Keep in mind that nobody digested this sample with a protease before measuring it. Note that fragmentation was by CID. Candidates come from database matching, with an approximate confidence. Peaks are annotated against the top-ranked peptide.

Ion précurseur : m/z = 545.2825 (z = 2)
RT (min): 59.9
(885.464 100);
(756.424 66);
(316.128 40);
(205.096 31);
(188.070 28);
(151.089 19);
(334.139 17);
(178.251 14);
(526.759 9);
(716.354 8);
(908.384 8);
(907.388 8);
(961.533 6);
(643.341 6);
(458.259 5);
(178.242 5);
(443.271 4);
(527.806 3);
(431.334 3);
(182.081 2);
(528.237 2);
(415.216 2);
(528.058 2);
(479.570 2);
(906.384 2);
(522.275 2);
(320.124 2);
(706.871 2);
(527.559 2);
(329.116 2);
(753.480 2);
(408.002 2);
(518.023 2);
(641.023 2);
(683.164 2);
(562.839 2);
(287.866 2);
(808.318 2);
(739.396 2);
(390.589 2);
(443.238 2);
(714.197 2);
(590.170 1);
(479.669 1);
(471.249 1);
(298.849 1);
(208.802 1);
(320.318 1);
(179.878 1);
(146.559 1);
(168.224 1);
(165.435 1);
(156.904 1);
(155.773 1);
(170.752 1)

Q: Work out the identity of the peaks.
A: y1 +W (205.096), y2 +E (334.139), b4 (458.259), b6 +NA (643.341), b7 +I (756.424), b8 +E (885.464), b8²⁺ (443.238), y2-H2O (316.128), b7-NH3 (739.396)

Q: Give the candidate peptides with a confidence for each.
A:
1. KSLENAIEW (prob. 99%)

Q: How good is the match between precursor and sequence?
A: The expected m/z is 545.2824, making the error +0.2 ppm.

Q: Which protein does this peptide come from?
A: Protein phosphatase methylesterase 1 (PPME1, Q9Y570), residues 206 to 214.

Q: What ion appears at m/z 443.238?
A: The ion b8²⁺ gives the peak at m/z 443.238; it corresponds to the first 8 residues (KSLENAIE), charge 2+.